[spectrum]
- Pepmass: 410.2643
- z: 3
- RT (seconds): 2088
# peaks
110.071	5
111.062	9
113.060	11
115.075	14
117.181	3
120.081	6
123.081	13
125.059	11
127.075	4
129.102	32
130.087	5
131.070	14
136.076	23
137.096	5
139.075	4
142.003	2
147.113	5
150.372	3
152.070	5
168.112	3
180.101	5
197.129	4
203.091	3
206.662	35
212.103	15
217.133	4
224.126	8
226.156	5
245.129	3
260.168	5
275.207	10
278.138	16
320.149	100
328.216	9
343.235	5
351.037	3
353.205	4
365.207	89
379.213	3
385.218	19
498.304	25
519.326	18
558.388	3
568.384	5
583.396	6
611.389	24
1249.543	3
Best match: RIDLLVPFKK, probability 0.99
PTMs: none | Formula: C59H101N15O13 | Intensity explained: 25% | Bonds covered: 6 of 9 | Protein match: 2-oxoglutarate synthase subunit KorA (PFDSM3638_03755, A0A5C0XUK6) | Species: Pyrococcus furiosus
Identified fragments: y1 = 147.113; y2 = 275.207; y4 = 519.326; y4++ = 260.168; b3 = 385.218; b4 = 498.304; b5 = 611.389; y1-H2O = 129.102; y1-NH3 = 130.087; a5 = 583.396; imm(F) = 120.081

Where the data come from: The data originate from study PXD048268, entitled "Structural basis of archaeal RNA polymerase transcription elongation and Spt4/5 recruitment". The biological material was derived from Pyrococcus furiosus. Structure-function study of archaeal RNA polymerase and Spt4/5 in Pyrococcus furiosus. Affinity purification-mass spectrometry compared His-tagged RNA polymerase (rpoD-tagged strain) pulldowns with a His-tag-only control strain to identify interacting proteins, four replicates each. Conditions of this sample: material: His-tag affinity eluate from cell lysate; genotype: His-tagged rpoD (RNA polymerase subunit D); treatment: pulldown bait: His-tagged RNA polymerase; time: 12 hours growth; medium: half-strength SME with yeast extract, peptone, pyruvate; setting: 95 °C, anaerobic. The protease used was trypsin. Spectra were acquired on Q Exactive HF.